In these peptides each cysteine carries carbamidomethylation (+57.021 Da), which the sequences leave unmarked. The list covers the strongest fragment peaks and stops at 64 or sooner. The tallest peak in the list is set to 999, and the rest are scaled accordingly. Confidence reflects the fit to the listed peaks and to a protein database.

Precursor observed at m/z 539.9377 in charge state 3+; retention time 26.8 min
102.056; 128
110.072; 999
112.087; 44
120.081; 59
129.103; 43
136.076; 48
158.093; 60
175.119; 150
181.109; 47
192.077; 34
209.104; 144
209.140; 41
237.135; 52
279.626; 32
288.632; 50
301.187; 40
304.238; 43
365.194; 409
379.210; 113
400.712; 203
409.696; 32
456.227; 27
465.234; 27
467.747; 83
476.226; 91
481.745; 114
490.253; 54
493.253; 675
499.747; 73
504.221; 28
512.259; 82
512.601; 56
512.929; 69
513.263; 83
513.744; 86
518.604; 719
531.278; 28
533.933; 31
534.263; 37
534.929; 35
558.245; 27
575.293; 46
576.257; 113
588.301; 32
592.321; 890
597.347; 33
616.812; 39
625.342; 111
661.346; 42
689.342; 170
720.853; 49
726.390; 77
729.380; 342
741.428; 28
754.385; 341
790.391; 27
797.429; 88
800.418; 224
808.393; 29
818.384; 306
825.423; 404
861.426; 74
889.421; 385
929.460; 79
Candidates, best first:
* RM[+15.9949]QGSLEAHVNGFR (prob. 0.99)
Modifications: oxidation on M2
Error: +4.4 ppm
Matched intensity: 88%
Cleavages seen: 8 of 13
Protein: FACT complex subunit SPT16 (SUPT16H, Q9Y5B9)
Taxon: Homo sapiens
Identified fragments:
102.056 → immonium E
110.072 → immonium H
112.087 → immonium R-NH3
120.081 → immonium F
158.093 → y1-NH3
175.119 → y1
181.109 → AH-CO internal
209.104 → AH internal
209.140 → HV-CO internal
237.135 → HV internal
279.626 → b5-H2O++
288.632 → b5++
365.194 → y6++
379.210 → y3
400.712 → y7++
409.696 → b7++
456.227 → y8-H2O++
465.234 → y8++
476.226 → y4-NH3
493.253 → y4
512.259 → b5-CH4SO
513.263 → y9-NH3++
513.744 → b9++
518.604 → precursor-CH4SO+++
533.933 → precursor-H2O+++
534.263 → precursor-NH3+++
558.245 → b5-H2O
575.293 → y5-NH3
576.257 → b5
592.321 → y5
625.342 → b6-CH4SO
661.346 → a6
689.342 → b6
729.380 → y6
754.385 → b7-CH4SO
790.391 → a7
800.418 → y7
818.384 → b7
825.423 → b8-CH4SO
861.426 → a8
889.421 → b8
929.460 → y8

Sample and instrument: Material from Homo sapiens was analysed. Experimental condition: strain: HEK293; material: cells; fraction: 06. Enzyme: trypsin. Fragmentation: HCD.